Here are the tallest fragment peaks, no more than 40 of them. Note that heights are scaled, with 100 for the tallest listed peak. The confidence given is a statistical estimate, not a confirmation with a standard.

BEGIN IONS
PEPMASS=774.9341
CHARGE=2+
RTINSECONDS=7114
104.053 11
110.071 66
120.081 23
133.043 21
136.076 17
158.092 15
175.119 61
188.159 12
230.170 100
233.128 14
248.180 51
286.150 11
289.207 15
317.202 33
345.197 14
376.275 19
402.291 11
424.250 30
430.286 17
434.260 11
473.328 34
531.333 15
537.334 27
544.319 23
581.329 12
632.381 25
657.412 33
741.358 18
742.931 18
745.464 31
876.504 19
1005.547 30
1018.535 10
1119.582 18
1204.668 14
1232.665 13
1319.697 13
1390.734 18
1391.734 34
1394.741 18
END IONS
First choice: [TMT6plex]-SLTTIMELQQR (confidence 99%)
Modified residues: a TMT 6/10/11-plex tag on the N-terminus; Error: -0.5 ppm; Bond coverage: 8 of 10; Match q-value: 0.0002; Protein match: Uveal autoantigen with coiled-coil domains and ankyrin repeats (Uaca, Q8CGB3); Protein positions: 1291-1301; Measured neutral mass: 1547.854 Da
Peak annotations:
imm. M	104.053
y1-17	158.092
y1	175.119
intact tag	230.170
y2-17	286.150
a1	289.207
b1	317.202
a2	402.291
b2	430.286
b3	531.333
y4	544.319
b4	632.381
b5	745.464
b6	876.504
b7	1005.547
y8	1018.535
y9	1119.582
y10	1232.665

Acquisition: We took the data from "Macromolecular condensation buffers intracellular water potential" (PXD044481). Taxonomy: Mus musculus. Sample details: material: primary lung fibroblasts; tmt channels: control, hypoosmotic, hyperosmotic, low temperature, high temperature (duplicates) mixed in one run. Digestion protease: trypsin. Instrument: Q Exactive, HCD.